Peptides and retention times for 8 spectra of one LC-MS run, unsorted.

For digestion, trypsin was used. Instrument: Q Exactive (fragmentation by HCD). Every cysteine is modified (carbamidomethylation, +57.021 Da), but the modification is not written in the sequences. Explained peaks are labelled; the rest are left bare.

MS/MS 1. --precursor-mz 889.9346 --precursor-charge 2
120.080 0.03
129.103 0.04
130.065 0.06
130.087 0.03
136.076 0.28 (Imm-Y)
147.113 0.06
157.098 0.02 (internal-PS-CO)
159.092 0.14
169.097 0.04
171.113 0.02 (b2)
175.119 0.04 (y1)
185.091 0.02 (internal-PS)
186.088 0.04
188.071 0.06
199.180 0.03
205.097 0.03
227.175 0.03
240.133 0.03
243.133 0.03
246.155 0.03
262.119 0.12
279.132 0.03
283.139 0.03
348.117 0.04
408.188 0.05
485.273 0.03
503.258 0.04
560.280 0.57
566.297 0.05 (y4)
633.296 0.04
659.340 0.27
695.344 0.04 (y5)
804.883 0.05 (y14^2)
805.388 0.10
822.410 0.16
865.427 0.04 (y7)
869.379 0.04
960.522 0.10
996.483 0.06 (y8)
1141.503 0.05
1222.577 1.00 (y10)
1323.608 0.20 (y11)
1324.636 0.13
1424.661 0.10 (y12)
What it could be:
  IGPSTTPEMAVEYVER (prob. 99%)
Elution time: 60.3 minutes

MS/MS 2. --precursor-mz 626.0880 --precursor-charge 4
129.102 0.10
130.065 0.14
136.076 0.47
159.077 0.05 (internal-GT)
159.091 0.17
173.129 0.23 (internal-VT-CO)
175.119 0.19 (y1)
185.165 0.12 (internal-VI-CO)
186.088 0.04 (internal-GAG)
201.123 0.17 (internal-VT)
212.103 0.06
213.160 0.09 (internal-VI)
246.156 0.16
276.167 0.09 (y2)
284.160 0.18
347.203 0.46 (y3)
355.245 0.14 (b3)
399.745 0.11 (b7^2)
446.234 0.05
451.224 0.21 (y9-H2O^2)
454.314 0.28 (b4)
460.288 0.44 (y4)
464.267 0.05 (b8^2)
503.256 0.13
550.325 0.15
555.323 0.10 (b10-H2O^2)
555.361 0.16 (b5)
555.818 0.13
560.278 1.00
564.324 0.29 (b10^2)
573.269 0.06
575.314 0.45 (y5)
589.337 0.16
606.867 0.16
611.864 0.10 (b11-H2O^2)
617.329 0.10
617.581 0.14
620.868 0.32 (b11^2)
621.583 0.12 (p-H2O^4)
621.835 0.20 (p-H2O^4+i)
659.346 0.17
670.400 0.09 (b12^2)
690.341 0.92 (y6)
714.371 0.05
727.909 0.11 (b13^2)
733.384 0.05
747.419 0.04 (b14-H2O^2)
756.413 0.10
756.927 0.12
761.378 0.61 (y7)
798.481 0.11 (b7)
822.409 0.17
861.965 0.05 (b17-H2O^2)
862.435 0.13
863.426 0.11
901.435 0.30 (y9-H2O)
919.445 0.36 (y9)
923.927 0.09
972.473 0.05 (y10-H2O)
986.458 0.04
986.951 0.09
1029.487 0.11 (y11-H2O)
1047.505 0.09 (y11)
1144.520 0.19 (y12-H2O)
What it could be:
  RVVVTKDETVIVDGAGTADDIATR (prob. 99%)
Elution time: 51.1 minutes

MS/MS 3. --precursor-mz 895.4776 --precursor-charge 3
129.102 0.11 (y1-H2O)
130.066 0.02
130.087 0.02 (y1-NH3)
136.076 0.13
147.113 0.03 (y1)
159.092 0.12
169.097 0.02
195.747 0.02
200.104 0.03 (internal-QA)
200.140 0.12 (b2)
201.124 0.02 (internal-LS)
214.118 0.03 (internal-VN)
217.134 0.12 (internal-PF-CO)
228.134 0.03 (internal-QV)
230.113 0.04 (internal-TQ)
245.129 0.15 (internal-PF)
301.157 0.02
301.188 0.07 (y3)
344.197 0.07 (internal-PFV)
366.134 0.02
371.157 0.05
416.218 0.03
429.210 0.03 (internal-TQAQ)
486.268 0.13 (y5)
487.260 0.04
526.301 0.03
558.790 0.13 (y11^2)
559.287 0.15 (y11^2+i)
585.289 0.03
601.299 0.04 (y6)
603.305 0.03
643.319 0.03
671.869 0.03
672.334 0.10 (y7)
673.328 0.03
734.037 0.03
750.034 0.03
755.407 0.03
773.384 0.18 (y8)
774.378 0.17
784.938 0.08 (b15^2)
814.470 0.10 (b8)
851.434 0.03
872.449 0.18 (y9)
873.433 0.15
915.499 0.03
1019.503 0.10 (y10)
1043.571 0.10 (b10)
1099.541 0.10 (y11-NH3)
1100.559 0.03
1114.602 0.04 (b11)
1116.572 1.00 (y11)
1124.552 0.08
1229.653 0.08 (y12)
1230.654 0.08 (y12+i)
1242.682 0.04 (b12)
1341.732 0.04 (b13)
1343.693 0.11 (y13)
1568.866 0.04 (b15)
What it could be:
  AKVELSSVTQAQVNLPFVTADANGPK (prob. 99%)
Elution time: 68.5 minutes

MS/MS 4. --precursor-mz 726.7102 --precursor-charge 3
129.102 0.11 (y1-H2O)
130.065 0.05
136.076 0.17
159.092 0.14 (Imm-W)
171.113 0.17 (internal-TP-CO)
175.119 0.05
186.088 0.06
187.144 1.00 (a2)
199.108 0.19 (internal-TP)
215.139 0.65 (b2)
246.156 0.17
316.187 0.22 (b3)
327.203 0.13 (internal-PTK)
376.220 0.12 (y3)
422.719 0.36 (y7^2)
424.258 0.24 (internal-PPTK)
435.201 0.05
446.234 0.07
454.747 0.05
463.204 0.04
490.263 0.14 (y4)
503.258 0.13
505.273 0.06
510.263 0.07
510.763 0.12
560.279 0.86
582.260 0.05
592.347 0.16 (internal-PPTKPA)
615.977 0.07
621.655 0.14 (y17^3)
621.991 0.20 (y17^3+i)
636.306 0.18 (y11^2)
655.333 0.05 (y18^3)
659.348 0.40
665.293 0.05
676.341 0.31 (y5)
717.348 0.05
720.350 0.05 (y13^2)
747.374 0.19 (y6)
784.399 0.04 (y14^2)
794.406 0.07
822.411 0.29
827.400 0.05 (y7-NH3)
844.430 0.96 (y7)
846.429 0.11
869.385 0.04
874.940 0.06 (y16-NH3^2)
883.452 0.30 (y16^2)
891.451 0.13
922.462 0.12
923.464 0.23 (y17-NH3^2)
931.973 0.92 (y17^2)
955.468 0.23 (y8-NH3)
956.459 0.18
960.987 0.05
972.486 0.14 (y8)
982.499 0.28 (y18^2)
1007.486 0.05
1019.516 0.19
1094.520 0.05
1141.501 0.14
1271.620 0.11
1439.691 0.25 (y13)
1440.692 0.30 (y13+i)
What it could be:
  TITPPTKPAPSDQPAWNTQK (prob. 99%)
Elution time: 40.0 minutes

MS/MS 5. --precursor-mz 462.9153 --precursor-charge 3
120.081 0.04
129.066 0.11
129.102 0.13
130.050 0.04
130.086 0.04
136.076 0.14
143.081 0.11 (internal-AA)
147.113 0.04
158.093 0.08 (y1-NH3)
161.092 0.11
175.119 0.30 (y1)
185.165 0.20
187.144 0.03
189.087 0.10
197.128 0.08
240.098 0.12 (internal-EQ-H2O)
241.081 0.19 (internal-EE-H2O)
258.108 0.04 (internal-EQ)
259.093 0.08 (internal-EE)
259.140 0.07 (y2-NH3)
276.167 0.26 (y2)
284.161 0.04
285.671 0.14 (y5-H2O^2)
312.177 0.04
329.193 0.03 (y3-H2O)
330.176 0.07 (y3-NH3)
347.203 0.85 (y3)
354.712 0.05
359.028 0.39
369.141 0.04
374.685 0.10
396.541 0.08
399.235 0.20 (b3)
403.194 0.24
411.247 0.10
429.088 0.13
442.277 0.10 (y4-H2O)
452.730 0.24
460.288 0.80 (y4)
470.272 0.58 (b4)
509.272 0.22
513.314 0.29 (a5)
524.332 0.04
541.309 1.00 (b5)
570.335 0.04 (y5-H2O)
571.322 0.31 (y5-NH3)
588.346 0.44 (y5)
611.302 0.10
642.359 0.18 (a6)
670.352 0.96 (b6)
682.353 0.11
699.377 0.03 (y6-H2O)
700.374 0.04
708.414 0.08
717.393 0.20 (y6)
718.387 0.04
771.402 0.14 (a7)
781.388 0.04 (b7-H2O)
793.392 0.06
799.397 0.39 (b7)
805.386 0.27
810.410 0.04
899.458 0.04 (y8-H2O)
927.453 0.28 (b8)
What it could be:
  RLEAAEEQLATR (prob. 99%)
Elution time: 34.2 minutes

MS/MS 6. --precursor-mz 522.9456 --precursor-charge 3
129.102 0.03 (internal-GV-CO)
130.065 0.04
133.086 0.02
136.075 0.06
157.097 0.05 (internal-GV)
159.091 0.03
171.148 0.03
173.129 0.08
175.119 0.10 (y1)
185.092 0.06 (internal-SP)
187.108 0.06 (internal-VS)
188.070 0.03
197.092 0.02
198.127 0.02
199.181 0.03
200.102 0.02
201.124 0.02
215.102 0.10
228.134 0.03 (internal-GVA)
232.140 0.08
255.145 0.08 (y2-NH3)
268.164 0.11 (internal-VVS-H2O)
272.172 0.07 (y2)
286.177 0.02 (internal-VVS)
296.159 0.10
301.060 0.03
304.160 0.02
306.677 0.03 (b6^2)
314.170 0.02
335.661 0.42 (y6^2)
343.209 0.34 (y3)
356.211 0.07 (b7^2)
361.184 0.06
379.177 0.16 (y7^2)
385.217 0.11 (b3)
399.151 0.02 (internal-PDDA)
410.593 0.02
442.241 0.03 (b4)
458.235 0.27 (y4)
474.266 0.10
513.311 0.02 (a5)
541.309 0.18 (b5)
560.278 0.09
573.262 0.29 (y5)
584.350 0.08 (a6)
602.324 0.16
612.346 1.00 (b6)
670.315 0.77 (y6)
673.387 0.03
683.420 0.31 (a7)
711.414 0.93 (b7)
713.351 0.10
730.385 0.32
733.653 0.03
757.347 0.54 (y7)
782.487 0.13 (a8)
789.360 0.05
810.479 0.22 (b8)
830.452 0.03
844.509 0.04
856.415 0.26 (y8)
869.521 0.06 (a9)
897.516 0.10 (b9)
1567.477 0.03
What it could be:
  RLDGVAVVSPDDAPR (prob. 99%)
Elution time: 41.8 minutes

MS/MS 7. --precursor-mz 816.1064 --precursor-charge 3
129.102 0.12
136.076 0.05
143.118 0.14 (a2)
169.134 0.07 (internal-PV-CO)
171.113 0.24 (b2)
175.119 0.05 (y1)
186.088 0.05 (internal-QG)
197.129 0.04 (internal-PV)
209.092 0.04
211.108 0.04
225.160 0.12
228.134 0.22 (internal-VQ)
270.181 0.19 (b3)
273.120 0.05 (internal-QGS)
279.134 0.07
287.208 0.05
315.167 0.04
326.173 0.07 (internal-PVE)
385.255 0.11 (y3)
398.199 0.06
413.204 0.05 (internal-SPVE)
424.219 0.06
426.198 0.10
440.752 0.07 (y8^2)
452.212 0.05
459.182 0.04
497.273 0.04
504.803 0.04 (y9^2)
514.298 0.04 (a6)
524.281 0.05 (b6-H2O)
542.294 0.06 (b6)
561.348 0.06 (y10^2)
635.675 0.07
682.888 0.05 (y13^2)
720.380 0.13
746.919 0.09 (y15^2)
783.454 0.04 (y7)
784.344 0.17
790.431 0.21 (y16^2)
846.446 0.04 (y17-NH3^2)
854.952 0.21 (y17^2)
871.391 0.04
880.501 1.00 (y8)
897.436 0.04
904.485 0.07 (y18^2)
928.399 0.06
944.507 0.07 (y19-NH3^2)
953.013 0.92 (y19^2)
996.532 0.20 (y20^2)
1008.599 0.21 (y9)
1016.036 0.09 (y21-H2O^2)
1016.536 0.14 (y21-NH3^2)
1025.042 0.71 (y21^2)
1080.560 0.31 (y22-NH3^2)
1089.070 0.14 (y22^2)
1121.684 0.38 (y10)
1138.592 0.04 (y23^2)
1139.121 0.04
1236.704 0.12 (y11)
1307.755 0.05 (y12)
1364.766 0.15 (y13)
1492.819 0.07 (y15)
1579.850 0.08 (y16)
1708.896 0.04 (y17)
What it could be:
  GLVQGSPVESGAGADIKPGNNLPLR (prob. 99%)
Elution time: 52.8 minutes

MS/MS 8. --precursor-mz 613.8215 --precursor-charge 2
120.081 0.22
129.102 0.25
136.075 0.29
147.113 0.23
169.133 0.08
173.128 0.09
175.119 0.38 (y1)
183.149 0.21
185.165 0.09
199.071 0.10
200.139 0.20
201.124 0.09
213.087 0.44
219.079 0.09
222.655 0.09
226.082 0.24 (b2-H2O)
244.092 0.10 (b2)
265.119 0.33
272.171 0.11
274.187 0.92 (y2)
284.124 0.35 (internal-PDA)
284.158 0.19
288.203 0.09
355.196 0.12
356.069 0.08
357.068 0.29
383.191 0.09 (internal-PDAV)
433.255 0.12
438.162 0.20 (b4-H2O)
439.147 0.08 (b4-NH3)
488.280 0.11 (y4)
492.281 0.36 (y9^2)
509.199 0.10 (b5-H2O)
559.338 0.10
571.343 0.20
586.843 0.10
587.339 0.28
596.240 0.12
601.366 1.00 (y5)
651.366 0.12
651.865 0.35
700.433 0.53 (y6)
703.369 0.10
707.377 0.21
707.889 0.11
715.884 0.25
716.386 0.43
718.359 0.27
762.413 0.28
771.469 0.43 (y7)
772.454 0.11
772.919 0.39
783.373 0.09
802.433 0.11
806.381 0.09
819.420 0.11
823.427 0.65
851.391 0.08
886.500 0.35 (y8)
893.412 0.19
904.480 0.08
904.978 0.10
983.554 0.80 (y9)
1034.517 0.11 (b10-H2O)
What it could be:
  ENPDAVLVDVR (prob. 99%)
Elution time: 50.7 minutes